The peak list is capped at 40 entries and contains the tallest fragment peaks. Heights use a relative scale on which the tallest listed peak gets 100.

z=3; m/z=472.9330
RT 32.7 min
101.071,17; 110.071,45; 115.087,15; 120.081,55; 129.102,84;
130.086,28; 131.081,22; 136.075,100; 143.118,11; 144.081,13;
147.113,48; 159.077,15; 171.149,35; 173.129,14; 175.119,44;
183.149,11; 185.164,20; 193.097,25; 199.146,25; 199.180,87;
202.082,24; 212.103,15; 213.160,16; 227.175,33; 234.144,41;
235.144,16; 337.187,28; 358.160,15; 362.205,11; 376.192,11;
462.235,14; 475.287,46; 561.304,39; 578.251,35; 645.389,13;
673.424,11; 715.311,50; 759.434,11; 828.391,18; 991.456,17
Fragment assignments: 120.081 -> F immonium, 129.102 -> y1-H2O, 130.086 -> y1-NH3, 147.113 -> y1, 234.144 -> y2, 462.235 -> b4, 475.287 -> y5, 561.304 -> b5, 645.389 -> y7, 759.434 -> y8
Likeliest peptide: KFADVPNGLGAISK
Confidence in the match: 0.50
Runners-up: KFADVPNGLGALSK, 0.50
Mass alone cannot separate the I and L versions.

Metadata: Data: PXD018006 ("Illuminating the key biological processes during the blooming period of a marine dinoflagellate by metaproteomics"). The sample under study is from Prorocentrum donghaiense. Sample details: material: cells (field phytoplankton); setting: coastal sea, dinoflagellate bloom area; extract: tryptic peptides, high-pH reversed-phase fraction. For digestion, trypsin was used. Measured on Q Exactive HF (HCD).